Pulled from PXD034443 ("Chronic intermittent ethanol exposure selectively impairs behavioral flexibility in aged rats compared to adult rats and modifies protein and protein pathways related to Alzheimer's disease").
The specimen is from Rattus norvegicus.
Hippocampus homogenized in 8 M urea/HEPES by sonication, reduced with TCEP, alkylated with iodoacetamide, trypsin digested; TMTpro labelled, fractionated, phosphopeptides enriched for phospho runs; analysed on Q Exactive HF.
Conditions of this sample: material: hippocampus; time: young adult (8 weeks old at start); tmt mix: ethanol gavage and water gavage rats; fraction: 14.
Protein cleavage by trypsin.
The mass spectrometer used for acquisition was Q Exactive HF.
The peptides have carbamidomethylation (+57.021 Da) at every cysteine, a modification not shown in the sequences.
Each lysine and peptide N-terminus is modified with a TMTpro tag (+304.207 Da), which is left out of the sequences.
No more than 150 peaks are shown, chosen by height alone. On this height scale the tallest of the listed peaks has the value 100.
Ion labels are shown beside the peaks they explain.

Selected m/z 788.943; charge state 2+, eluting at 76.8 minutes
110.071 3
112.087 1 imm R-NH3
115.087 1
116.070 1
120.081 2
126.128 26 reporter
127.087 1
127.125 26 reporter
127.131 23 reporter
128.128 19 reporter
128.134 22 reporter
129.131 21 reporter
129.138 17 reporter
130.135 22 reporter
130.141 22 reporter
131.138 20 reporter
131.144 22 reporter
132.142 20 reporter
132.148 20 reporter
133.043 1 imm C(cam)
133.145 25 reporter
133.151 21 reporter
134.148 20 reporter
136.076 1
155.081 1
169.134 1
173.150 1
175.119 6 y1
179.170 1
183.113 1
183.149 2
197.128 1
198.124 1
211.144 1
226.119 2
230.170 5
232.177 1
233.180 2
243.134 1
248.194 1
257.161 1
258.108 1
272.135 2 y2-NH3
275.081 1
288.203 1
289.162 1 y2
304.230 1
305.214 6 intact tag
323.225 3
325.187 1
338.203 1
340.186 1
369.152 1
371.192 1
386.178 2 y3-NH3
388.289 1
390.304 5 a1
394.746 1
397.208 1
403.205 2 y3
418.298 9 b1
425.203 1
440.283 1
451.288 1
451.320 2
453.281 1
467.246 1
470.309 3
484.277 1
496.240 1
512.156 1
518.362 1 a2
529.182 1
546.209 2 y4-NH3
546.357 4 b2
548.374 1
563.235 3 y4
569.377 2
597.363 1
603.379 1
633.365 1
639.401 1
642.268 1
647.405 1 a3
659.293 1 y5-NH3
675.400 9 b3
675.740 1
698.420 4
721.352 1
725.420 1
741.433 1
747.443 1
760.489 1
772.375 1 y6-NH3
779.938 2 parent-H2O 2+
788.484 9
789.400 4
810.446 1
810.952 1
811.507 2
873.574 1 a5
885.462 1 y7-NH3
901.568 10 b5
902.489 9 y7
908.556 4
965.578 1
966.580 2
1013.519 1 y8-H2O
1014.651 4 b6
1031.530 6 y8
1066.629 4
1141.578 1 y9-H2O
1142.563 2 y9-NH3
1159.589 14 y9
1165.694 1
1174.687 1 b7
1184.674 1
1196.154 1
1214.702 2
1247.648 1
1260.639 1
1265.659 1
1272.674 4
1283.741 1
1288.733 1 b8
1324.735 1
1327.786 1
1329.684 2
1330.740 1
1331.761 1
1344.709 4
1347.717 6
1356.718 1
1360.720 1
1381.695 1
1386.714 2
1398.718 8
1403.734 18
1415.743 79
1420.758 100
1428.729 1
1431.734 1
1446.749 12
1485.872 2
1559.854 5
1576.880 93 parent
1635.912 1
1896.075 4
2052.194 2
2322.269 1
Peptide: LQELLLCNNR - very strong
Mods: only the fixed ones | Backbone bonds with an ion: 8 of 9 | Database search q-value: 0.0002 | Precursor neutral mass: 1575.871 Da